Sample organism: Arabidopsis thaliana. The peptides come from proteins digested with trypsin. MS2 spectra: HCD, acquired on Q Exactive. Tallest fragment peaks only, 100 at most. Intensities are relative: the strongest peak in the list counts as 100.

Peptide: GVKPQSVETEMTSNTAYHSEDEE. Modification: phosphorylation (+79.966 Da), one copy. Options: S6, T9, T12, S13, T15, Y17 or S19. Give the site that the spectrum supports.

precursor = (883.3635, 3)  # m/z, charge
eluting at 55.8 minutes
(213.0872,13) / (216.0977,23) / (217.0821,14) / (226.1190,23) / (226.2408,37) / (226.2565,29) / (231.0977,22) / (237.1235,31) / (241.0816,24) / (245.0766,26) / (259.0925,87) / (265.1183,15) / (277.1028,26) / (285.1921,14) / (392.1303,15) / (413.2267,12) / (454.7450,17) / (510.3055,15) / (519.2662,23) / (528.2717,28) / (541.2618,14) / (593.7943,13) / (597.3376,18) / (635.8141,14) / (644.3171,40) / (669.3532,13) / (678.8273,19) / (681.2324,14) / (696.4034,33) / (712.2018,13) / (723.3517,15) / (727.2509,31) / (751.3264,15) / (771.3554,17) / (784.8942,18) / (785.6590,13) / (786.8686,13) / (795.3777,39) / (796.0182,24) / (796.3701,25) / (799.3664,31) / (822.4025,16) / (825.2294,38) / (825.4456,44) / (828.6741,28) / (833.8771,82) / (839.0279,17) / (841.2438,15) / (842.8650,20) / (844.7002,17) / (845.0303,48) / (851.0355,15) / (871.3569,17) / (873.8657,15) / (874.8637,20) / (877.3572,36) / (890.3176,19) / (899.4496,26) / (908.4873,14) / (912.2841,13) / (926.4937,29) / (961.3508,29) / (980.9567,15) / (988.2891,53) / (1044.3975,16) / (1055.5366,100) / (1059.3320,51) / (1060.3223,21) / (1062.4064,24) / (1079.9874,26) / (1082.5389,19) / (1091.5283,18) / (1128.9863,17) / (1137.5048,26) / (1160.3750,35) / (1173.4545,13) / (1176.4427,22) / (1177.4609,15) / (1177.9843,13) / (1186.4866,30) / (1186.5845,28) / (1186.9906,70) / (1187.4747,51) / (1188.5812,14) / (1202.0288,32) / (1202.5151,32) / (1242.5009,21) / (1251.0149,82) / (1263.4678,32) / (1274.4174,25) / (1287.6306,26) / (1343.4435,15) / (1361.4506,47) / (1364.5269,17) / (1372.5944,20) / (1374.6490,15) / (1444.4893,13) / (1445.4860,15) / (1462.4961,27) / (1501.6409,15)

The site is S19, that is, GVKPQSVETEMTSNTAYHS[+79.9663]EDEE. The evidence from y6 at 825.2294 and b18^2+ at 980.9567 fits S19 and not Y17. Placement on S19 fits b15^2+ at 795.3777, y7 at 988.2891 and y8 at 1059.3320; placement on T15 does not. Supporting ion data: b15^2+ at 795.3777, y7 at 988.2891 and y8 at 1059.3320. Fit: S19, not S13.

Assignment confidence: 99%
Ions assigned:
m/z 213.0872: int(ET-H2O)
m/z 216.0977: int(QS)
m/z 217.0821: int(ED-CO)
m/z 226.1190: int(PQ)
m/z 231.0977: int(ET)
m/z 245.0766: int(ED)
m/z 259.0925: y2-H2O
m/z 277.1028: y2
m/z 285.1921: b3
m/z 392.1303: y3
m/z 413.2267: b8^2+
m/z 454.7450: b9-H2O^2+
m/z 510.3055: b5
m/z 519.2662: b10-H2O^2+
m/z 528.2717: b10^2+
m/z 541.2618: int(PQSVE)
m/z 593.7943: b11^2+
m/z 597.3376: b6
m/z 644.3171: b12^2+
m/z 678.8273: b13-H2O^2+
m/z 681.2324: y11^2+
m/z 696.4034: b7
m/z 727.2509: y6-H3PO4
m/z 786.8686: b15-NH3^2+
m/z 795.3777: b15^2+
m/z 825.2294: y6
m/z 825.4456: b8
m/z 877.3572: precursor-H2O^3+
m/z 890.3176: y7-H3PO4
m/z 908.4873: b9-H2O
m/z 926.4937: b9
m/z 961.3508: y8-H3PO4
m/z 980.9567: b18^2+
m/z 988.2891: y7
m/z 1055.5366: b10
m/z 1059.3320: y8
m/z 1062.4064: y9-H3PO4
m/z 1079.9874: b20-H3PO4^2+
m/z 1128.9863: b20^2+
m/z 1137.5048: b21-H3PO4^2+
m/z 1160.3750: y9
m/z 1173.4545: y20-H2O^2+
m/z 1176.4427: y10-H3PO4
m/z 1177.9843: b21-NH3^2+
m/z 1186.4866: b21^2+
m/z 1186.5845: b11
m/z 1186.9906: b21^2+ iso1
m/z 1202.0288: b22-H3PO4^2+
m/z 1242.5009: b22-NH3^2+
m/z 1251.0149: b22^2+
m/z 1263.4678: y11-H3PO4
m/z 1274.4174: y10
m/z 1287.6306: b12
m/z 1343.4435: y11-H2O
m/z 1361.4506: y11
m/z 1364.5269: y12-H3PO4
m/z 1374.6490: b13
m/z 1444.4893: y12-H2O
m/z 1445.4860: y12-NH3
m/z 1462.4961: y12